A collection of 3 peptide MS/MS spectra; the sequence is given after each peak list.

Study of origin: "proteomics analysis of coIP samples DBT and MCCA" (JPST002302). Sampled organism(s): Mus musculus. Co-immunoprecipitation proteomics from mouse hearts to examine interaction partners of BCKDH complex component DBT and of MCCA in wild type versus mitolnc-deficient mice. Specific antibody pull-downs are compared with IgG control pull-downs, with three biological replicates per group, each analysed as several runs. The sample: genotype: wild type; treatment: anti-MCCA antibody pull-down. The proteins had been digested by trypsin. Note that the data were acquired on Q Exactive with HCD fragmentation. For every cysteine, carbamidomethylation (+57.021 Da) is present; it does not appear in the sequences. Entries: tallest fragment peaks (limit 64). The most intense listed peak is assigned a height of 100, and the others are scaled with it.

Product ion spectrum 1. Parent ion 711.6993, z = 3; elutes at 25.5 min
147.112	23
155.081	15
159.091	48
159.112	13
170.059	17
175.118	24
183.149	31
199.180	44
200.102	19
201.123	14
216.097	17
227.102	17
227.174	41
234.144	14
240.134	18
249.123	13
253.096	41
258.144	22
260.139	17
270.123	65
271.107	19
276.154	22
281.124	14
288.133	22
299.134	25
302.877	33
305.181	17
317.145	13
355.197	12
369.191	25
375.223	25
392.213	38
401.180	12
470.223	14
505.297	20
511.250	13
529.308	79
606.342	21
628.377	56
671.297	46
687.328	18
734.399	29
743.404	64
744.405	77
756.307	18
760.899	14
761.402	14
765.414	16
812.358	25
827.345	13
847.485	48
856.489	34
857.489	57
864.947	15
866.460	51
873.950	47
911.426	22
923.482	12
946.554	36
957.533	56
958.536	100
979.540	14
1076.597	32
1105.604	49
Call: WTVPEKDGGSPITNYIVEK 99%
From protein: Titin (Ttn, A2ASS6)
Interpreted peaks: 147.112 [y1]; 159.091 [imm. W]; 258.144 [y2-18]; 260.139 [a2]; 270.123 [b2-18]; 276.154 [y2]; 288.133 [b2]; 299.134 [internal GGSP]; 355.197 [internal PEK]; 369.191 [b3-18]; 375.223 [y3]; 470.223 [internal PEKD]; 760.899 [y14^2]; 761.402 [y14^2 iso1]; 765.414 [y6]; 864.947 [y16-18^2]; 866.460 [y7]; 873.950 [y16^2]; 923.482 [y17^2]; 979.540 [y8]; 1076.597 [y9]

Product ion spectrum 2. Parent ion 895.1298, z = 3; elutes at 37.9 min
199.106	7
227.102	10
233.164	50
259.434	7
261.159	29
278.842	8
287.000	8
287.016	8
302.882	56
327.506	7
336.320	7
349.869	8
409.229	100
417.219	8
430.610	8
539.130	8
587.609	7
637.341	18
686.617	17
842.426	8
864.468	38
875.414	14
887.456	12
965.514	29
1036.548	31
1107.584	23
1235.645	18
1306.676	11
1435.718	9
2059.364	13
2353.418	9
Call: FITPESTVM(ox)LLEAQAATGGIIDPHR 90%
From protein: Desmoplakin (Dsp, E9Q557)
Interpreted peaks: 199.106 [internal TP]; 227.102 [internal PE]; 233.164 [a2]; 261.159 [b2]; 409.229 [y3]; 637.341 [y5]; 864.468 [y8]; 965.514 [y9]; 1036.548 [y10]; 1107.584 [y11]; 1235.645 [y12]; 1306.676 [y13]; 1435.718 [y14]

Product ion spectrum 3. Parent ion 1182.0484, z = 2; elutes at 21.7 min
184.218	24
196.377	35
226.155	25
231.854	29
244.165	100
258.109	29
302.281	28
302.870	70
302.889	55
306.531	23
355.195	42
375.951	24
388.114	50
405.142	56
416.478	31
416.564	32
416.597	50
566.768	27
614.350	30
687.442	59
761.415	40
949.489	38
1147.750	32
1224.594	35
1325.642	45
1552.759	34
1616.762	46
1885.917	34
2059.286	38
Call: TQQEM(ox)LYQTQM(ox)STFIQEPK 90%
From protein: Titin (Ttn, A2ASS6)
Interpreted peaks: 226.155 [y2-18]; 244.165 [y2]; 355.195 [y3-18]; 405.142 [internal QEM(ox)]; 614.350 [y5]; 761.415 [y6]; 949.489 [y8]; 1224.594 [y10]; 1325.642 [y11]; 1552.759 [y13-64]; 1616.762 [y13]